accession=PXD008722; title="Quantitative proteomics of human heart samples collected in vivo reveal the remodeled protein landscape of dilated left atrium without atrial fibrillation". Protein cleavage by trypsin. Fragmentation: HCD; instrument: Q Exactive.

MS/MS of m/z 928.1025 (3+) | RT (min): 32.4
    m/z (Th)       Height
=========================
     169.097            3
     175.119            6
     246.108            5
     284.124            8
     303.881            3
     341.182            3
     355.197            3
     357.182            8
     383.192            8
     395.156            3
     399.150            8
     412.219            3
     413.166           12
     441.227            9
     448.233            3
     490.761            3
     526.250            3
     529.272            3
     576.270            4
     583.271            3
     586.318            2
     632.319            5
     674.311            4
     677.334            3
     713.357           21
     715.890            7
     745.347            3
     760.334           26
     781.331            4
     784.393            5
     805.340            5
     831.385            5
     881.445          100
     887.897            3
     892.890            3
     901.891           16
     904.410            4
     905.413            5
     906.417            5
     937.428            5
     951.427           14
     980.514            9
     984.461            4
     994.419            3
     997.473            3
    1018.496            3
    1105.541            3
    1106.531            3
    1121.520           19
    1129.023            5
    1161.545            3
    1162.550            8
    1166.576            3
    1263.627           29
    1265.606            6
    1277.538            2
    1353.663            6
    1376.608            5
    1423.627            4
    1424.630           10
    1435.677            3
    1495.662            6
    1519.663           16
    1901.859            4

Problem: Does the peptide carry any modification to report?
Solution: Modified: yes (cyclisation to pyroglutamate on the N-terminus).

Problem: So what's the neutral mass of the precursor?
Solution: Neutral mass: 2781.286 Da; formula: (m/z − 1.00728) × 3.

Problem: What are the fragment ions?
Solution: 175.119 = y1+ +R; 529.272 = y4+ +PQE; 713.357 = y6+ +PS; 357.182 = y6++; 784.393 = y7+ +A; 881.445 = y8+ +P; 441.227 = y8++; 980.514 = y9+ +V; 490.761 = y9++; 1166.576 = y11+ +GE; 1263.627 = y12+ +P; 632.319 = y12++; 1435.677 = y14+ +GD; 831.385 = y16++ +PE; 1129.023 = y22++; 413.166 = b4+; 526.250 = b5+ +L; 583.271 = b6+ +G; 984.461 = b10+; 1121.520 = b11+ +H; 674.311 = b13++ +PE; 1519.663 = b15+ +GD; 760.334 = b15++; 901.891 = b18++ +PGE; 1901.859 = b19+ +V; 951.427 = b19++; 395.156 = b4-H2O+; 892.890 = b18-H2O++; 169.097 = internal-PA; 284.124 = internal-PEG; 383.192 = internal-PGEV; 399.150 = internal-PEGD

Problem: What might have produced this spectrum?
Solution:
* (pyro)-QVSDLGSKGEHPEGDPGEVPAPSPQER | high

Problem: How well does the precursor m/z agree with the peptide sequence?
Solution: The theoretical m/z is 928.1020, which gives an error of +0.5 ppm.